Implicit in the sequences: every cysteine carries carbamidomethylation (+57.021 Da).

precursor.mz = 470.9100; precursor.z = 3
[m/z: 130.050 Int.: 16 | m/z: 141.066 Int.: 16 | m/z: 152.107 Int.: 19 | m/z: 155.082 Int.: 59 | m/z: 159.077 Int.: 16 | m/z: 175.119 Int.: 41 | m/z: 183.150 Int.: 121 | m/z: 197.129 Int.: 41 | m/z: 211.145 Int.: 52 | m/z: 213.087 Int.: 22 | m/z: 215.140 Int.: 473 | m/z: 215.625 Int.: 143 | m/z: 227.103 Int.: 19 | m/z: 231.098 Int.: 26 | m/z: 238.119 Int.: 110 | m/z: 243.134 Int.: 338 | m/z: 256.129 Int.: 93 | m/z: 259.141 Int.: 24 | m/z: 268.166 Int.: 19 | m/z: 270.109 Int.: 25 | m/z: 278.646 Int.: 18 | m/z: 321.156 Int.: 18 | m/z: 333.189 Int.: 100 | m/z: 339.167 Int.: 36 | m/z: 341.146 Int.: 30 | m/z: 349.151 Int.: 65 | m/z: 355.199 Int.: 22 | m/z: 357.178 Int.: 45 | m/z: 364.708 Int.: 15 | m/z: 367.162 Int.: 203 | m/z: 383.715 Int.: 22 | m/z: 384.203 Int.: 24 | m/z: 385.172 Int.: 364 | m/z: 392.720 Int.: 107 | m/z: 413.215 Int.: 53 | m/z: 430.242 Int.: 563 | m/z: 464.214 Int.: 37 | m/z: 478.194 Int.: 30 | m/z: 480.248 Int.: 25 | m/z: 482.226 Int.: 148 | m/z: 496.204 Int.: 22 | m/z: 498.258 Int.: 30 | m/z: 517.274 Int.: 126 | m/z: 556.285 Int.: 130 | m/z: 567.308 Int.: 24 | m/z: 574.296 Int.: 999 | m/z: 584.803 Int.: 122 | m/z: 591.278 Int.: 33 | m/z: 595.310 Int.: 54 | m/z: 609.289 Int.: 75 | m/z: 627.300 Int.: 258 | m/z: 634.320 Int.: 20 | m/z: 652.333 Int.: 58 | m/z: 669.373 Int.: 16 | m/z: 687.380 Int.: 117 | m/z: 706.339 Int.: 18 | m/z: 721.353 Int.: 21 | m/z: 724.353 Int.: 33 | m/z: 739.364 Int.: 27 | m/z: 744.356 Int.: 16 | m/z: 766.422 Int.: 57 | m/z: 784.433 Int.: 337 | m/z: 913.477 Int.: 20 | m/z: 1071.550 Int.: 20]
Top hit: LEPGTEPLGSPGTR
Conf.: highly likely, 90%
Mods: none
Molecular formula: C60H99N17O22
Precursor error: -4.9 ppm
Source protein: Collagen alpha-1(XX) chain (COL20A1, Q9P218)
Position in protein: 1228-1241
Observed mass: 1409.708 Da
Ions assigned: y6 (574.296); y4 (430.242); a2 (215.140); int. EPGT (385.172); b2 (243.134); y8 (784.433); b6 (627.300); int. PGTEP (482.226); y4^2+ (215.625); y6-18 (556.285); y5 (517.274); y12^2+ (584.803); int. PL-28 (183.150); y7 (687.380); int. PGT-18 (238.119); y8^2+ (392.720); y3 (333.189); int. PGT (256.129); b6-18 (609.289); int. PG (155.082); y8-18 (766.422); int. PGTEPL (595.310); y4-17 (413.215); int. PL (211.145); y1 (175.119); b7 (724.353); b5 (498.258); int. TE (231.098); b5-18 (480.248); y8-17^2+ (384.203); y5^2+ (259.141); y8-18^2+ (383.715); int. TE-18 (213.087); int. PLGS (355.199); y9 (913.477); y11 (1071.550); int. PLG (268.166); int. EP (227.103); b7-18 (706.339); y6-18^2+ (278.646); int. GT-18 (141.066); int. GT (159.077); y7-18 (669.373)

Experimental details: Organism: Homo sapiens. Peptides were generated by digestion with trypsin. MS2 fragmentation method: HCD.